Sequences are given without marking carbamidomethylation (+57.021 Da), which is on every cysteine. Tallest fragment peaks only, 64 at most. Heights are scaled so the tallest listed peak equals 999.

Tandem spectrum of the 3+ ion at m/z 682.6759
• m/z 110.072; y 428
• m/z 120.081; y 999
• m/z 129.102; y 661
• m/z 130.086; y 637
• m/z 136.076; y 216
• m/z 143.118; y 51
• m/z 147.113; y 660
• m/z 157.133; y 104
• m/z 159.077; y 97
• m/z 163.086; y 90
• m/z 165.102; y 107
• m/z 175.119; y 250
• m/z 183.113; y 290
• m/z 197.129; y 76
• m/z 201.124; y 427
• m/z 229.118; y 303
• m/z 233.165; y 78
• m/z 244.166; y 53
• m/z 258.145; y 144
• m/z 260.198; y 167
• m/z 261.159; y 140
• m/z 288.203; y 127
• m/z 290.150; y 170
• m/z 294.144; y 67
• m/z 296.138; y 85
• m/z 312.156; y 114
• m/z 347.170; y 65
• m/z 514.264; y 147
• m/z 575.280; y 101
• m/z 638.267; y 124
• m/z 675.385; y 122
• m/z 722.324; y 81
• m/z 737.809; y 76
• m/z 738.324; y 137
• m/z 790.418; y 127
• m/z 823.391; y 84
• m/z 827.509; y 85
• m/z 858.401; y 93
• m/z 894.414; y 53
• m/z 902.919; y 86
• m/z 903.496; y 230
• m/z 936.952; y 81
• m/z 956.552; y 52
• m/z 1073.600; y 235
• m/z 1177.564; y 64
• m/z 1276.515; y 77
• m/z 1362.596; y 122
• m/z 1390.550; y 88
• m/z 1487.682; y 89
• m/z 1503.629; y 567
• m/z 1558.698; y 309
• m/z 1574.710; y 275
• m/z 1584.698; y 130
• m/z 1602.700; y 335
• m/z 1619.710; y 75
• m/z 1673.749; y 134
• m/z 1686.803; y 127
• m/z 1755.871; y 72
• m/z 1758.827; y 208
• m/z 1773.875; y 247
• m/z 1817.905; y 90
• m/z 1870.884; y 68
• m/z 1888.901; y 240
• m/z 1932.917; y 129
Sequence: no confident match
Neutral mass: 2045.006 Da

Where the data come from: Species in the dataset: Spodoptera frugiperda and Trichoplusia ni. Sample details: strain: Sf21; material: cells; extract: tryptic peptides, high pH reversed-phase prefractionated; method: MaxQuant Andromeda peak list, HCD FTMS. The protease used was trypsin. These are deconvoluted peaks, so an ion of higher charge, the precursor included, can appear at its 1+ m/z.